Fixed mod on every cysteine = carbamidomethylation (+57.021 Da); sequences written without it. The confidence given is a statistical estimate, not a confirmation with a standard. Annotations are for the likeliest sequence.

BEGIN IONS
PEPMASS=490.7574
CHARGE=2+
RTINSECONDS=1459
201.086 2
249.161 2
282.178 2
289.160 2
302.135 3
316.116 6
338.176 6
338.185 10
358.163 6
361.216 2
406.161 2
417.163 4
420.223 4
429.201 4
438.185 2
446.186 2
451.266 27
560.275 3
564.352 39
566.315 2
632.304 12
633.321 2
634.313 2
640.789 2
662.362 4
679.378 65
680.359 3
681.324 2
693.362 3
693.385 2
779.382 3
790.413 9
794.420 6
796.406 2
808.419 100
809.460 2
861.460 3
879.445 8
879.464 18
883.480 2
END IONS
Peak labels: 338.185: y2, 451.266: y3, 564.352: y4, 679.378: y5, 808.419: y6, 879.464: y7, 302.135: b3, 417.163: b4, 662.362: y5-NH3, 790.413: y6-H2O, 861.460: y7-H2O, 201.086: internal AE, 316.116: internal AED, 358.163: internal EDI, 429.201: internal AEDI
Sequence: TAEDILYR
Reliability: confident, 99%
Elemental formula: C43H69N11O15 | Calculated mass: 979.4975 Da | Explained intensity: 78% | Cleavages seen: 6 of 7 | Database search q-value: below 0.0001 | Order taken from the database: Y7-R8

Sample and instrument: In terms of species, the sample is from Brucella abortus. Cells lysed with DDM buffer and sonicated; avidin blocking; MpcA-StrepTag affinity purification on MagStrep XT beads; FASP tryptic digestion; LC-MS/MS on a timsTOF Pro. Sample conditions: material: cell lysate; extract: Strep-tag affinity pull-down of MpcA (MagStrep XT beads). Enzymatic digestion was performed using trypsin. Acquisition instrument: timsTOF Pro.